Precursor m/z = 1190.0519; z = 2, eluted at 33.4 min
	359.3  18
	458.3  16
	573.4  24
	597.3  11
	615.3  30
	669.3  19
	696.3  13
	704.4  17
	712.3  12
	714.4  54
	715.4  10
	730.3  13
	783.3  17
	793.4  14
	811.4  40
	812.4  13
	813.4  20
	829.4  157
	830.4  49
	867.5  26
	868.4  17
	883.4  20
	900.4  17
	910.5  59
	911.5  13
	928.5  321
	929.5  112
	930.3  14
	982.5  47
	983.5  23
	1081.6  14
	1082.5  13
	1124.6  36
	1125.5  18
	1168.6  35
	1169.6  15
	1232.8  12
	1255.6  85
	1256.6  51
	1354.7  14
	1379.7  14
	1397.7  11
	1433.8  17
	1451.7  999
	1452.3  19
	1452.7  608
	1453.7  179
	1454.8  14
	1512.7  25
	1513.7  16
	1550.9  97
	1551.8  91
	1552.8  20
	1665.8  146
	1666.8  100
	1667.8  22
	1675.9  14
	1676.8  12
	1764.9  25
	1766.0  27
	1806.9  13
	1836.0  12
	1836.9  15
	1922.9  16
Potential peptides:
  VGEEEAVDVPVSSVDYMDVSPR - confident, 99%
Theoretical neutral mass: 2378.0948 Da | Precursor mass error: -2.3 ppm | Share of listed intensity explained: 71% | Cleavages seen: 13 of 21 | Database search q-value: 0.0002 | Species: Bifidobacterium longum | Precursor neutral mass: 2378.089 Da | Order taken from the database: V1-A6, P10-V11, S20-R22
Assigned peaks: 359.3 y3, 458.3 y4, 573.4 y5, 615.3 b6, 704.4 y6, 714.4 b7, 715.4 b7+i, 811.4 b8-H2O, 812.4 b8-H2O+i, 829.4 b8, 830.4 b8+i, 867.5 y7, 868.4 y7+i, 910.5 b9-H2O, 911.5 b9-H2O+i, 928.5 b9, 929.5 b9+i, 982.5 y8, 983.5 y8+i, 1081.6 y9, 1124.6 b11, 1125.5 b11+i, 1168.6 y10, 1169.6 y10+i, 1255.6 y11, 1256.6 y11+i, 1397.7 b14, 1451.7 y13, 1512.7 b15, 1513.7 b15+i, 1550.9 y14, 1551.8 y14+i, 1665.8 y15, 1666.8 y15+i, 1675.9 b16, 1676.8 b16+i, 1764.9 y16, 1766.0 y16+i, 1806.9 b17

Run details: The study covers Bifidobacterium longum subsp. infantis and Bifidobacterium longum subsp. infantis ATCC 15697 = JCM 1222 = DSM 20088. Sample conditions: strain: ATCC 15697 (UMA 272); material: cells; medium: modified MRS with L-cysteine 0.03% only; time: mid-exponential phase. Digestion was done with trypsin. For these measurements the instrument was Orbitrap Fusion. Fragment tolerance: 0.5 m/z.